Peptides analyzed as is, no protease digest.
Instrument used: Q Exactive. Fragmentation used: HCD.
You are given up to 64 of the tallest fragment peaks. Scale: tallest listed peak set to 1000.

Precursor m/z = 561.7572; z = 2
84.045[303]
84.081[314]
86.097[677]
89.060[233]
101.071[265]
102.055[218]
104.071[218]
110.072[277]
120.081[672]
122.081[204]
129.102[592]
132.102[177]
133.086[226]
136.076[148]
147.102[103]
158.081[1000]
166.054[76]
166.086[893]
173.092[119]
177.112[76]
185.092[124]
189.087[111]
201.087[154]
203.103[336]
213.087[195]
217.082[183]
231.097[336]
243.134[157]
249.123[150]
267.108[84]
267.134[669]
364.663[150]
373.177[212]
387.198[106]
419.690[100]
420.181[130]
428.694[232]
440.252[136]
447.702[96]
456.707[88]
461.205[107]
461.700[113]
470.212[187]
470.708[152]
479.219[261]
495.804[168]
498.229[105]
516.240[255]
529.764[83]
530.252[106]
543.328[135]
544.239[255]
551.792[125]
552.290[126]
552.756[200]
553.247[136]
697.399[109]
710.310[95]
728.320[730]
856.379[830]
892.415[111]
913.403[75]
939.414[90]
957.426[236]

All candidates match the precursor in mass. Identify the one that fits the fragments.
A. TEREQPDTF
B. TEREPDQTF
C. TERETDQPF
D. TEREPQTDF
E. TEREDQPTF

Choice B (TEREPDQTF). b and y ions with a match: 10 for A, 12 for B, 7 for C, 7 for D and 10 for E.

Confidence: 99%
Peak annotations: y1 166.086; b7 856.379; b6 728.320; immonium F 120.081; y2 267.134; a2 203.103; b2 231.097; immonium E-H2O 84.045; immonium Q 101.071; b8(2+) 479.219; b4 516.240; b8 957.426; b7(2+) 428.694; immonium E 102.055; prec-H2O(2+) 552.756; b2-H2O 213.087; b8-H2O(2+) 470.212; b8-NH3(2+) 470.708; b6(2+) 364.663; y2-H2O 249.123; prec-NH3(2+) 553.247; b7-NH3(2+) 420.181; y7 892.415; b3 387.198; b4-H2O 498.229; b7-H2O(2+) 419.690; b6-H2O 710.310; b8-H2O 939.414